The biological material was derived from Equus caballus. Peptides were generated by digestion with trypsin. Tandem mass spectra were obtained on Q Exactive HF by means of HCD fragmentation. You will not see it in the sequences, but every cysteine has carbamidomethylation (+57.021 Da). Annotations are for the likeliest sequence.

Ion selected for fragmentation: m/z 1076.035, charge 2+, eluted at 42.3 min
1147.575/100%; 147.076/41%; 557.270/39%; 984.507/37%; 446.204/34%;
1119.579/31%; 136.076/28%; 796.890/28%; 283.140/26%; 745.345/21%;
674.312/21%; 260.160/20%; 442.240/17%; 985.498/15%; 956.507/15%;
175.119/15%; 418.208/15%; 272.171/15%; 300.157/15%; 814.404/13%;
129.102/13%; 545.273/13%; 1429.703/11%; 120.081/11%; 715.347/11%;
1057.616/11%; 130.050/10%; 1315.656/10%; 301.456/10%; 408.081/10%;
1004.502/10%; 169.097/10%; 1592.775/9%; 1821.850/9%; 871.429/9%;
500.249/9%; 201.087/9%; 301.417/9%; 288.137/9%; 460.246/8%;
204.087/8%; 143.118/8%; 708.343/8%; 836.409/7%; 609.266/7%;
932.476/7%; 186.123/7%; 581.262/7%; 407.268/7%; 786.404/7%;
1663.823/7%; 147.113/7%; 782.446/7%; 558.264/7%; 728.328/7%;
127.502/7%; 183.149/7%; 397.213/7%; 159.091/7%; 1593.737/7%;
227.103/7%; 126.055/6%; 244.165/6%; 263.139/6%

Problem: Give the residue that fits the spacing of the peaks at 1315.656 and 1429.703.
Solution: Gap: 114.047 | Match: asparagine (N) | Residue mass: 114.043

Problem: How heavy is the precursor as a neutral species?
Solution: 2150.055 Da = 2 × (m/z − 1.00728).

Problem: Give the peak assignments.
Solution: 147.076 = y1; 260.160 = y2; 460.246 = y4; 836.409 = y7; 1004.502 = y9; 442.240 = b4; 557.270 = b5; 715.347 = b7; 814.404 = b8; 871.429 = b9; 984.507 = b10; 1147.575 = b11; 1315.656 = b13; 1429.703 = b14; 1592.775 = b15; 796.890 = b15^2; 130.050 = y1-NH3; 1119.579 = a11; 169.097 = int. PA; 201.087 = int. EA; 263.139 = int. YV; 283.140 = int. PAN; 300.157 = int. VEA; 446.204 = int. YPAN; 500.249 = int. RLDN[Deamidated]; 545.273 = int. PANYV; 674.312 = int. PANYVE; 136.076 = imm(Y)

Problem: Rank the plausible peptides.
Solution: GRLDN[Deamidated]GTVGLYPANYVEAIQ - 0.98

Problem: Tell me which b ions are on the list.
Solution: b4, b5, b7, b8, b9, b10, b11, b13, b14 and b15.